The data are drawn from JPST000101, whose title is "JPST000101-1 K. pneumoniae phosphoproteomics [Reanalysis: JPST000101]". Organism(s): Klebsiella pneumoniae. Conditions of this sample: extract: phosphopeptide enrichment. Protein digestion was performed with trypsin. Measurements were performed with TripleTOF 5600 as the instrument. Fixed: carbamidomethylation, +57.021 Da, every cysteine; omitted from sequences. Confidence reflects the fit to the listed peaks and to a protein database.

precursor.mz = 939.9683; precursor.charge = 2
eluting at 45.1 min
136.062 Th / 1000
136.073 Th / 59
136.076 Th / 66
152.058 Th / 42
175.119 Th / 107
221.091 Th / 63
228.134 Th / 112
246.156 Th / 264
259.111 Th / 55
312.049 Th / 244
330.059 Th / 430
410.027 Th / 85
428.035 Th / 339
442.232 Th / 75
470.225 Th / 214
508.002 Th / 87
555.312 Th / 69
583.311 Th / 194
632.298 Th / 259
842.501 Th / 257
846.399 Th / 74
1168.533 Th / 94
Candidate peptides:
- VQLQELGHQVDAAEDAR (confidence 0.90)
Modifications: none; Error: -0.6 ppm; Matched intensity: 22%; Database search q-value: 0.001; Precursor neutral mass: 1877.922 Da; Residues whose order the peaks leave open: V1-Q2, L3-L6, G7-Q9, V10-D11, A12-D15
Fragment assignments:
mz,ion
175.119,y1
246.156,y2
632.298,y6
846.399,y8
1168.533,y11
228.134,b2